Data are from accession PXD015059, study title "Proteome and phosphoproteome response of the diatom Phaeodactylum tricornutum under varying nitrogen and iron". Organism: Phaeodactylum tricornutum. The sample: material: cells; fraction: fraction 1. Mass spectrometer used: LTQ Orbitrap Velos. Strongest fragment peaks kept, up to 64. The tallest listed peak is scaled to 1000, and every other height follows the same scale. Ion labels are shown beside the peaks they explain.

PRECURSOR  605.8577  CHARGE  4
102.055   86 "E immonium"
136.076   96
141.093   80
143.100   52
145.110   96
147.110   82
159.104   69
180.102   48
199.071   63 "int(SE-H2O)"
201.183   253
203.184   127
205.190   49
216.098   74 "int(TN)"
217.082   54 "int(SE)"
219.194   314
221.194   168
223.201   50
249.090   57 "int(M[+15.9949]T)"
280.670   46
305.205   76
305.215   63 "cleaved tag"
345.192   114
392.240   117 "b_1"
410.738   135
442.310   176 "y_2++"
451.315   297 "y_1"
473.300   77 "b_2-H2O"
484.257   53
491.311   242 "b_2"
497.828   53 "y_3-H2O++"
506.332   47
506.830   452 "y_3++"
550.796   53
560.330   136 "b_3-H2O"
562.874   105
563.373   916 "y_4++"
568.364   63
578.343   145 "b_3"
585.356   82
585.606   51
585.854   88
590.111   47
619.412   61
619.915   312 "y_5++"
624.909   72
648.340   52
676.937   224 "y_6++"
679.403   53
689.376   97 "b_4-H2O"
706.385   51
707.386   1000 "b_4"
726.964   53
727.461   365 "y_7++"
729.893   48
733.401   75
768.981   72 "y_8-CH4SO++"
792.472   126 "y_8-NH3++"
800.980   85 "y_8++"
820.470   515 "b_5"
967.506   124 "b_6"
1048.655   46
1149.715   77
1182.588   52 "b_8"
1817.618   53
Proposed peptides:
1) [+304.2054]-SVSELM[+15.9949]TNIIEK[+304.2054]K[+304.2054] | very strong, 99%
Mods: an iTRAQ 8-plex tag on the N-terminus, oxidation on M6, an iTRAQ 8-plex tag on K12 and an iTRAQ 8-plex tag on K13; Error: -4.4 ppm; Intensity explained: 66%; Cleavages seen: 12 of 12; Stretches of unproven order: none